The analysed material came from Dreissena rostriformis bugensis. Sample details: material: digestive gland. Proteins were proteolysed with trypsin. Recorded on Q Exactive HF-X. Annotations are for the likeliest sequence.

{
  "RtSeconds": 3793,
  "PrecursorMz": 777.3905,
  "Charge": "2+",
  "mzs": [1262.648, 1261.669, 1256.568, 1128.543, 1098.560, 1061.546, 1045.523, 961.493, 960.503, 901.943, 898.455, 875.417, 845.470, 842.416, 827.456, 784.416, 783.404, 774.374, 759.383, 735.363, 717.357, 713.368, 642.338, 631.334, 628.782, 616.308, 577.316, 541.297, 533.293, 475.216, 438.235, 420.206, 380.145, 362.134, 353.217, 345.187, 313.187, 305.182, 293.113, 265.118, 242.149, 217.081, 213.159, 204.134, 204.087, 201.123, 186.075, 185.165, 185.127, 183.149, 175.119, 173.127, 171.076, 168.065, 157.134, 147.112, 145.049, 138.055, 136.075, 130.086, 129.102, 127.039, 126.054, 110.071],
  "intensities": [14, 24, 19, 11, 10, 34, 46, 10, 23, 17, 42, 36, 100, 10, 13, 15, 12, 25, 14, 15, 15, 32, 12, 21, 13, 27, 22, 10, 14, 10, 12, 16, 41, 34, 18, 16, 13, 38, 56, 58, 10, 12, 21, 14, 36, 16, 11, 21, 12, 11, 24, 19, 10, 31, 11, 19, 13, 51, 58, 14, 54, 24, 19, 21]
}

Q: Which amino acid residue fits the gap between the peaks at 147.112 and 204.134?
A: Taking the difference yields 57.022, in agreement with glycine (G), residue mass 57.021.

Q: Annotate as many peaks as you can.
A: y1 +K at 147.11, y2 +G at 204.13, y3 +T at 305.18, y4 +D at 420.21, y5 +L at 533.29, y8 +PSK at 845.47, y9 +D at 960.50, y10 +T at 1061.55, y12 +SL at 1261.67, y12++ at 631.33, b2 +YE at 293.11, b3 +S at 380.15, y1-H2O at 129.10, y1-NH3 at 130.09, y8-H2O at 827.46, b3-H2O at 362.13, b4-H2O at 475.22, a2 at 265.12, internal SL-CO at 173.13, internal SL at 201.12, internal ES at 217.08, internal PSK at 313.19, internal PSKLD at 541.30, imm(Y) at 136.08

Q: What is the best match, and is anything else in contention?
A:
1. YESLTDPSKLDTGK (confident, 99%)

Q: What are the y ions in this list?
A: y1, y2, y3, y4, y5, y8, y9, y10 and y12.

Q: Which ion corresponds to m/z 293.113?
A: mz=293.113; ion=b2; description=the first 2 residues (YE), charge 1+

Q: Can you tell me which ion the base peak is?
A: Ion y8 is the peak at m/z 845.470: the last 8 residues (PSKLDTGK), charge 1+.

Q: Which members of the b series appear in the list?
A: b2 and b3.